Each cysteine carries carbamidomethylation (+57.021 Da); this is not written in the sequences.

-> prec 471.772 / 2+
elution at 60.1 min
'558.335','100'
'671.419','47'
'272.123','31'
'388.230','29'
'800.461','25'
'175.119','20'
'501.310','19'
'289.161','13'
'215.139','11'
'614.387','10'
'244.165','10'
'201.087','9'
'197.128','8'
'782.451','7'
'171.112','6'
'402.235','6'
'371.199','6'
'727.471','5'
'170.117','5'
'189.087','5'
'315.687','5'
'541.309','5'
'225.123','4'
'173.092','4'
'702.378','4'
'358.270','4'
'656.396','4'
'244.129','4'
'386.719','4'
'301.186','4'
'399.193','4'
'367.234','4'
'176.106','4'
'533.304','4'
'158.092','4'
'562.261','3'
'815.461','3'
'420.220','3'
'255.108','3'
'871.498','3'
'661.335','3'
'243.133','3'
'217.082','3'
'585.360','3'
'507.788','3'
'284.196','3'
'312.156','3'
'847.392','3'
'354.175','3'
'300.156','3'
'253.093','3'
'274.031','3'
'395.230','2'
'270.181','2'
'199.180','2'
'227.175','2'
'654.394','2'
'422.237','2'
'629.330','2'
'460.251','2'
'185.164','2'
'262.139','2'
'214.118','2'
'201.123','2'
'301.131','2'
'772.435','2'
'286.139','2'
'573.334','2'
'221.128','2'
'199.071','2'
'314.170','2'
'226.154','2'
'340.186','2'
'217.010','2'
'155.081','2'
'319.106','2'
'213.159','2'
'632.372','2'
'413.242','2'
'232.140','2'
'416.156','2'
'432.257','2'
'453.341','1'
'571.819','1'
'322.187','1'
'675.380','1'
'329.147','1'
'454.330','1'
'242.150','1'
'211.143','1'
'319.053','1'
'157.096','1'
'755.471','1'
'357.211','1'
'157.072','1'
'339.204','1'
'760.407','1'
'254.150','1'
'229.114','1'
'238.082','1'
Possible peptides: {"AAELGLVNR": "99%"}
Mods: none; Elemental formula: C40H71N13O13; Bonds covered: 8 of 8; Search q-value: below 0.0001; From protein: Enoyl-CoA hydratase domain-containing protein 3, mitochondrial (SPO1687, Q5LSS9); Protein positions: 175-183; Species: Ruegeria pomeroyi; Neutral mass: 941.529 Da
Assignments: y_1-NH3 = 158.09, internal LG = 171.11, internal AE-CO = 173.09, y_1 = 175.12, internal LV-CO = 185.16, internal AE = 201.09, internal LV = 213.16, internal VN = 214.12, internal EL-CO = 215.14, internal EL-H2O = 225.12, internal EL = 243.13, a_3 = 244.13, internal GLV = 270.18, b_3 = 272.12, internal LGL = 284.20, y_2 = 289.16, internal ELG = 300.16, internal AEL = 314.17, y_3-NH3 = 371.20, y_3 = 388.23, y_4 = 501.31, y_5-NH3 = 541.31, y_5 = 558.34, y_6 = 671.42, y_7-H2O = 782.45, y_7 = 800.46, y_8 = 871.50

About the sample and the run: Species listed for the study: Alteromonas macleodii and Ruegeria pomeroyi DSS-3. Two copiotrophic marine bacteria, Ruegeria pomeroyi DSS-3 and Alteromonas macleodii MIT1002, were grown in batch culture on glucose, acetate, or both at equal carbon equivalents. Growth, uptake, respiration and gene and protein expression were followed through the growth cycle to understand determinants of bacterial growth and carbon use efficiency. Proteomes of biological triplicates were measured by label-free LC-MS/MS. Recorded for this sample: strain: DSS-3; material: cells; medium: acetate. Digestion of the proteins employed trypsin. The spectra were recorded on Orbitrap Fusion.